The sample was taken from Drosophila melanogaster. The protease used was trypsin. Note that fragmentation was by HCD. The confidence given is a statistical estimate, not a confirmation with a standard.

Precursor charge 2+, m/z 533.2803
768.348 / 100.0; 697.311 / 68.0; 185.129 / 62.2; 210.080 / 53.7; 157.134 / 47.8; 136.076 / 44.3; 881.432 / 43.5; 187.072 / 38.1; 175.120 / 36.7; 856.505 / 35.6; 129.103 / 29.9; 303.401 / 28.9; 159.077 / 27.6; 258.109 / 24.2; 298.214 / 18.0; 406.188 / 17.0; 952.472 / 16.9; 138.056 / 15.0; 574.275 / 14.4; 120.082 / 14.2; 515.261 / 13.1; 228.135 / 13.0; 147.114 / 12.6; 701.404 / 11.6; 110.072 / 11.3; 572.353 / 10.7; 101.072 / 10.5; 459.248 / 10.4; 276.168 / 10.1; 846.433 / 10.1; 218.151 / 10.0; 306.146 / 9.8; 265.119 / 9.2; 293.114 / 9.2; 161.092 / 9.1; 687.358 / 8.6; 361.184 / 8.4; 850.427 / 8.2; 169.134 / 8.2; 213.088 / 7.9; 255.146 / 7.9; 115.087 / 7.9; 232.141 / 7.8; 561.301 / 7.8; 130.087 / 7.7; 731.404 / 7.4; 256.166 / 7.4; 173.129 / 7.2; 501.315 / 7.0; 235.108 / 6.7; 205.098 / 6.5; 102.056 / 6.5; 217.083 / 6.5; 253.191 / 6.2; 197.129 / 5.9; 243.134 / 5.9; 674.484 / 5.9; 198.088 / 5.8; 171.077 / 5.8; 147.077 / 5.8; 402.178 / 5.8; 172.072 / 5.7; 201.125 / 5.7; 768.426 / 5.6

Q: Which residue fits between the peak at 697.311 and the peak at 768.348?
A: They sit 71.037 apart, and that matches alanine (A) (residue mass 71.037).

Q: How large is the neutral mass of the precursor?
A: Take the m/z, subtract 1.00728, multiply what remains by 2, and you get 1064.546 Da.

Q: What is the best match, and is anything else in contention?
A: LAIAYQAC[+57.0215]R
Match confidence: 0.99
Not ruled out: none

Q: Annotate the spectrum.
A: 768.348 is y6, 697.311 is y5, 185.129 is b2, 157.134 is a2, 136.076 is imm(Y), 881.432 is y7, 175.120 is y1, 298.214 is b3, 406.188 is y3, 952.472 is y8, 101.072 is imm(Q), 256.166 is AIA internal, 235.108 is AY internal

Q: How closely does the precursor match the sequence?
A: Taking 533.2791 as the calculated m/z, the error equals +2.2 ppm.

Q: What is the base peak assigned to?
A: m/z 768.348 is due to y6, that is, the last 6 residues (AYQACR), charge 1+.

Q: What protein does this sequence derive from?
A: NADH dehydrogenase [ubiquinone] 1 beta subcomplex subunit 7 (ND-B18, Q9VXZ0), residues 60 to 68.

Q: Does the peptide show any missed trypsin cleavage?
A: Missed cleavages: none.